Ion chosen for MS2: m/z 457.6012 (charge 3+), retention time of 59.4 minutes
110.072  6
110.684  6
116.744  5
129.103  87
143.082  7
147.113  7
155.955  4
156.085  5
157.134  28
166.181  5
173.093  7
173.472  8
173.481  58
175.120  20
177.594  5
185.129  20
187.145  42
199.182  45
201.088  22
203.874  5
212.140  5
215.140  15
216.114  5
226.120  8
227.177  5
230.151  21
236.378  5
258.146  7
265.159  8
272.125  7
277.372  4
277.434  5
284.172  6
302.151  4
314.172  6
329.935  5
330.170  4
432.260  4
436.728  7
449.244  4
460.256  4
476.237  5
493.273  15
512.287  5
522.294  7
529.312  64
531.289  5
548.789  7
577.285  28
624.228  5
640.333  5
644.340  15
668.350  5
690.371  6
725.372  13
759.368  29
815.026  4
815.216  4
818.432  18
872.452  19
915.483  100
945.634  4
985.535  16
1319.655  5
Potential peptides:
1. LLTKPGALTAEEK (confidence 0.99)
Modifications: none | Molecular formula: C61H107N15O20 | Calculated mass: 1369.7817 Da | Precursor mass error: +0.1 ppm | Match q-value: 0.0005 | Protein match: HD domain/sensory box protein (DVU_1020, Q72DA9) | Position in protein: 570-582 | Neutral mass: 1369.782 Da | Residues the ladder does not order: G6-A7, A10-E12
Peak annotations: 147.113 y1, 476.237 y4, 577.285 y5, 690.371 y6, 818.432 y8, 915.483 y9, 522.294 y10++, 227.177 b2, 129.103 y1-H2O, 258.146 y2-H2O, 449.244 y9-H2O++, 199.182 a2, 226.120 int(PGA)
Probably mixed in: LAAELLDDPKER [z=3] - 175.120 y1, 185.129 b2, 432.260 y3, 529.312 y4, 644.340 y5, 759.368 y6, 872.452 y7, 985.535 y8

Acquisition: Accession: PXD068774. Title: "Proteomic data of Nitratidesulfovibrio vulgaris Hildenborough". Organism(s): Nitratidesulfovibrio vulgaris str. Hildenborough. Cell pellets freeze-thaw lysed, deoxycholate, DTT/IAA, in-solution trypsin digestion, BSA spike, C18 ziptip desalting; nanoLC C18 120-min gradient, Orbitrap Fusion positive mode, CID MS2 in ion trap, label-free. The sample: strain: Hildenborough DSM 644; material: whole cell pellet; treatment: no sulfamethoxazole; dose: 0 µM; medium: hydrogen, acetate, sulfate; time: day 31, late stationary phase; extract: tryptic digest of crude extract. Protease: trypsin. Which instrument and fragmentation? Orbitrap Fusion and HCD.